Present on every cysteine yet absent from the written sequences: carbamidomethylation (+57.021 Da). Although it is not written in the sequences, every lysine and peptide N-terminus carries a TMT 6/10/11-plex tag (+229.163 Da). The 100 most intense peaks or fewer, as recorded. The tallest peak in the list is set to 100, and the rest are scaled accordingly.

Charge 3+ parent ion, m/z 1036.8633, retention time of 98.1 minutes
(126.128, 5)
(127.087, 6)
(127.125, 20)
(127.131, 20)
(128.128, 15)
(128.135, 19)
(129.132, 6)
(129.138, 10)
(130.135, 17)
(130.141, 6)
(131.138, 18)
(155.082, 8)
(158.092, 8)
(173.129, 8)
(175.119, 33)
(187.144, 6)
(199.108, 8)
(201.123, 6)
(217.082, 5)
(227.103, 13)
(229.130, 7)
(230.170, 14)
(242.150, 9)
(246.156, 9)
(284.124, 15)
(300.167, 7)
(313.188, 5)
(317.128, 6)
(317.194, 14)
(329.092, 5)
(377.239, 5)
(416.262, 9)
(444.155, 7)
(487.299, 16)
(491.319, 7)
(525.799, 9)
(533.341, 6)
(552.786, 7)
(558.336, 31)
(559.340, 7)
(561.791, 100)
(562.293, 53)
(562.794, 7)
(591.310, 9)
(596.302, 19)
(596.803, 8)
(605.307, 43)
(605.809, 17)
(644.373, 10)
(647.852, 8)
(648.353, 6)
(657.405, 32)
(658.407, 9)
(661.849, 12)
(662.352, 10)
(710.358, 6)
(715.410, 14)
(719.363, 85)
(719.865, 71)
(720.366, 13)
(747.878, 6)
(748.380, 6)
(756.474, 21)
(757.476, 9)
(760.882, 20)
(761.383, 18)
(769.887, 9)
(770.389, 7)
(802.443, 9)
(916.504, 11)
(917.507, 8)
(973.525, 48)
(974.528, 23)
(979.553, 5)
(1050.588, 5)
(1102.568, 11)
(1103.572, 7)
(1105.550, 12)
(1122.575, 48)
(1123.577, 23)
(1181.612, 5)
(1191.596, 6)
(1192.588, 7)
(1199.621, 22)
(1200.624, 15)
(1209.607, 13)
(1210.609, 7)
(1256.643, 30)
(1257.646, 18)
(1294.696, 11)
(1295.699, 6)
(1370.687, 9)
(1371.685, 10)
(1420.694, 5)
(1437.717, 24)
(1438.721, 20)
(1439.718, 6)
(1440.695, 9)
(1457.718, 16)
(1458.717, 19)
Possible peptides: {"FRGAASSTDSLDTLSNGPEGCVVAAVAAR": "99%"}
Modified residues: only the fixed ones
Calculated monoisotopic mass: 3107.5509 Da
Matched intensity: 95%
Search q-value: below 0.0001
Precursor neutral mass: 3107.568 Da
Labelled peaks:
561.791 b9^2
719.363 b12^2
719.865 b12^2 iso1
562.293 b9^2 iso1
1122.575 b9
973.525 y10
605.307 b10^2
175.119 y1
657.405 y7
558.336 y6
1256.643 y13
1437.717 b12
1123.577 b9 iso1
974.528 y10 iso1
1199.621 y12
756.474 y8
1438.721 b12 iso1
760.882 b13-H2O^2
127.131 reporter ion
127.125 reporter ion
596.302 b10-H2O^2
128.135 reporter ion
1458.717 b28-H2O^2
761.383 b13-H2O^2 iso1
131.138 reporter ion
1257.646 y13 iso1
130.135 reporter ion
605.809 b10^2 iso1
487.299 y5
1457.718 y15
1200.624 y12 iso1
128.128 reporter ion
284.124 GPE internal
230.170 intact tag
715.410 b5-NH3
317.194 y3
720.366 b12^2 iso2
227.103 PE internal
1209.607 b10
1105.550 b9-NH3
661.849 b11^2
1102.568 y11
916.504 y9
644.373 b4-NH3
662.352 b11^2 iso1
129.138 reporter ion
1371.685 y14 iso1
802.443 b6-NH3
769.887 b13^2
1370.687 y14
416.262 y4
591.310 y12-H2O^2
242.150 VAA internal
1440.695 y15-NH3
658.407 y7 iso1
246.156 y2
757.476 y8 iso1
199.108 PE-CO internal
155.082 GP internal
158.092 y1-NH3
917.507 y9 iso1
173.129 SL-CO internal
596.803 b10-H2O^2 iso1
770.389 b13^2 iso1
559.340 y6 iso1
1192.588 b10-NH3
1103.572 y11 iso1
300.167 y3-NH3
444.155 PEGC internal
562.794 b9^2 iso2
552.786 b9-H2O^2
229.130 y2-NH3
1210.609 b10 iso1
317.128 GCV internal
533.341 b2
1439.718 b12 iso2
710.358 b12-H2O^2
129.132 reporter ion
1191.596 b10-H2O
130.141 reporter ion
201.123 SL internal
127.087 GP-CO internal
217.082 TD internal
313.188 AAVA internal
1181.612 y12-H2O
1420.694 b12-NH3
126.128 reporter ion
377.239 b1

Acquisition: The material is from Mus musculus. Recorded for this sample: material: spinal cord, Triton X-100 insoluble fraction; extract: 0.5% Triton X-100 insoluble fraction. Proteins were digested with trypsin. The instrument in this experiment was Orbitrap Fusion Lumos.